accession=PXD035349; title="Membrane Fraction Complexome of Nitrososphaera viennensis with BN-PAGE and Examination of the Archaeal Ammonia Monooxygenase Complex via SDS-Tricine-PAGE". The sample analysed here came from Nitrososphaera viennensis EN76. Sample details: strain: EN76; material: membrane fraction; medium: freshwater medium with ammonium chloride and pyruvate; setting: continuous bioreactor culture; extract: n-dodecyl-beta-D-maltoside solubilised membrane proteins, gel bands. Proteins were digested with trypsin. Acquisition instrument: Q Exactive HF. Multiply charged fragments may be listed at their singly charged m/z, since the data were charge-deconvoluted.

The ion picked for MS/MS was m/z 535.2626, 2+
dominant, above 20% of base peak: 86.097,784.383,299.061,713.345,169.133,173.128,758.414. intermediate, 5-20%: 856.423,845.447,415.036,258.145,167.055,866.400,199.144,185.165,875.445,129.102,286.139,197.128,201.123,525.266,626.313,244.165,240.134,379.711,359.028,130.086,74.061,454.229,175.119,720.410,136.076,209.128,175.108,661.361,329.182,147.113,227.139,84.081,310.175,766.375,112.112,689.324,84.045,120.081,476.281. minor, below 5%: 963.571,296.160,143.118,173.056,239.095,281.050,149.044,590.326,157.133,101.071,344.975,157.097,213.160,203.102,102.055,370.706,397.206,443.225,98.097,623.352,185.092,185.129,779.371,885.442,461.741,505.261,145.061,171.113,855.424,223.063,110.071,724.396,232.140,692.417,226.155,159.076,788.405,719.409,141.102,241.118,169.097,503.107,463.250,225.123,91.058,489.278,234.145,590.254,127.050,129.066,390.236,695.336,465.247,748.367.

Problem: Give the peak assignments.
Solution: y1 +K 147.113, y2 +Y 310.175, y3 +S 397.206, y4 +G 454.229, y5 +A 525.266, y6 +T 626.313, y7 +S 713.345, y8 +A 784.383, b2 +N[Deamidated]G 173.056, b3 +I 286.139, y1-H2O 129.102, y1-NH3 130.086, y7-H2O 695.336, y8-H2O 766.375, a2 145.061, a3 258.145, int GIAS 329.182, imm(T) 74.061, imm(K-NH3) 84.081, imm(L/I) 86.097, imm(Y) 136.076

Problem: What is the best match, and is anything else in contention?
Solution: {"N[Deamidated]GIASTAGSYK": 0.98}

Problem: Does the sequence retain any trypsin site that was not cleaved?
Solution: Zero.